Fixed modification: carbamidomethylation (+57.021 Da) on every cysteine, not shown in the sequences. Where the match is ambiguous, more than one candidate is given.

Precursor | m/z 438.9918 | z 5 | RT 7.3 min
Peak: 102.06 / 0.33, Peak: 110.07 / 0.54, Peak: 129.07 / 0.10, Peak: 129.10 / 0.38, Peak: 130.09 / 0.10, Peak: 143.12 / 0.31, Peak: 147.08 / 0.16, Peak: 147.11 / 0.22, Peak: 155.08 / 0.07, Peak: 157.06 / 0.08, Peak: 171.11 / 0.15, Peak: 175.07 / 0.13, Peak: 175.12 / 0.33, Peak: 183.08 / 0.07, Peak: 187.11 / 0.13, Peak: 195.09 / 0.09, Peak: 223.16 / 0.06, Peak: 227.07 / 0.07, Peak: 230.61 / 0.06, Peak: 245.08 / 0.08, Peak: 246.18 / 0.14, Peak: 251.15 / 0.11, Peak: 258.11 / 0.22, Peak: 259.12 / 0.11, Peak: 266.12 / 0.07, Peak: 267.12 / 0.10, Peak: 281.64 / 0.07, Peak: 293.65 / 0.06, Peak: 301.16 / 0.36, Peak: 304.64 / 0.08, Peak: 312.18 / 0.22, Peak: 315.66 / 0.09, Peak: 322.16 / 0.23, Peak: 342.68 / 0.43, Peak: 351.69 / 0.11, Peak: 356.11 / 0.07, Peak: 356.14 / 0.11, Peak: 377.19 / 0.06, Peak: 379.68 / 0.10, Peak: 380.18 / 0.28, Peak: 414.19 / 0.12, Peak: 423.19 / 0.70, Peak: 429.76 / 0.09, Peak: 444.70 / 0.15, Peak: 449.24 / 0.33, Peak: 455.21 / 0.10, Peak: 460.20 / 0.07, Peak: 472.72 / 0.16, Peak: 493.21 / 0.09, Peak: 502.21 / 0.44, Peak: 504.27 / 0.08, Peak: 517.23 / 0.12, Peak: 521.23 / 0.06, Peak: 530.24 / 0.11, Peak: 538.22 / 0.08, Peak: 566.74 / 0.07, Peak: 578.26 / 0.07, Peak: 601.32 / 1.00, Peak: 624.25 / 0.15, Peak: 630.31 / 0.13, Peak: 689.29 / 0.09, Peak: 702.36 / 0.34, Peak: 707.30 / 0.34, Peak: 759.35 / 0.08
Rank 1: HQGHGIEEDEDVSDGHHHR (99%)
Chemical formula: C88H127N33O34 | Monoisotopic mass: 2189.9223 Da | Precursor mass error: +0.1 ppm | Bond coverage: 16 of 18 | Protein match: Sarcoplasmic reticulum histidine-rich calcium-binding protein (HRC, P23327) | Residues: 273-291 | Residues the ladder does not order: H1-Q2, G3-H4
Fragment assignments: {"102.06": "immonium E", "110.07": "immonium H", "143.12": "int. GI-CO", "171.11": "int. GI", "175.12": "y(1)+", "187.11": "int. VS", "195.09": "int. GH", "227.07": "int. ED-H2O", "230.61": "b(4)++", "245.08": "int. ED", "259.12": "b(5)++", "266.12": "b(2)+", "293.65": "y(4)++", "312.18": "y(2)+", "315.66": "b(6)++", "322.16": "y(5)++", "379.68": "y(6)++", "380.18": "b(7)++", "414.19": "y(7)-H2O++", "423.19": "y(7)++", "444.70": "b(8)++", "449.24": "y(3)+", "460.20": "b(4)+", "472.72": "y(8)++", "493.21": "b(9)-H2O++", "502.21": "b(9)++", "517.23": "b(5)+", "521.23": "y(9)-H2O++", "530.24": "y(9)++", "566.74": "b(10)++", "624.25": "b(11)++", "630.31": "b(6)+", "759.35": "b(7)+"}

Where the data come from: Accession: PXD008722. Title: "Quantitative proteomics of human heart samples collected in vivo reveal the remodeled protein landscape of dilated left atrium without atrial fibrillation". This sample is of Homo sapiens origin. Conditions of this sample: material: right atrium biopsy; clinical group: mitral valve regurgitation; fraction: 4. Peptides were produced with trypsin as the protease. Instrument: Q Exactive, HCD.